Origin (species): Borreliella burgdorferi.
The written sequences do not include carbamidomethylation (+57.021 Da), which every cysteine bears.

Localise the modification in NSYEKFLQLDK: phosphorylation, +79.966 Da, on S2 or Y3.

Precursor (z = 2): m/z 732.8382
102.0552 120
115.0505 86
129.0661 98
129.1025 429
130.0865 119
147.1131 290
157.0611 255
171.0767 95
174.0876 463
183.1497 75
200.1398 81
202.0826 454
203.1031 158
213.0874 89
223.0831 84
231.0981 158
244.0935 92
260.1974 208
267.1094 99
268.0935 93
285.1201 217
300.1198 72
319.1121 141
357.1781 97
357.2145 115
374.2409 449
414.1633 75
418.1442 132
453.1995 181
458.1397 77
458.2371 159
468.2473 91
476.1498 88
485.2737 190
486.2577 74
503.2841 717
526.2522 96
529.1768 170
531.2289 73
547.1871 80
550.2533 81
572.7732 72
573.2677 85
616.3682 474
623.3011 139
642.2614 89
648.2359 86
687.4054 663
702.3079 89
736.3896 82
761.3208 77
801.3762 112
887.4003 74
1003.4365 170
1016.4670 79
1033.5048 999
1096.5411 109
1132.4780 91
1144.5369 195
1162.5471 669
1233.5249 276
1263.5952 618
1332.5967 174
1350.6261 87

Y3 carries the modification: NSY(ph)EKFLQLDK. The observation of b2 at 202.0826 and y9 at 1263.5952 is consistent with Y3 and inconsistent with S2.

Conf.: almost certain, 98%
Fragment assignments: 147.1131 = y1, 503.2841 = y4, 616.3682 = y5, 1263.5952 = y9, 1350.6261 = y10, 202.0826 = b2, 129.1025 = y1-H2O, 130.0865 = y1-NH3, 357.2145 = y3-H2O, 485.2737 = y4-H2O, 486.2577 = y4-NH3, 623.3011 = y9-H2O 2+, 174.0876 = a2, 357.1781 = int. QLD, 648.2359 = int. Y(ph)EKF, 102.0552 = imm(E)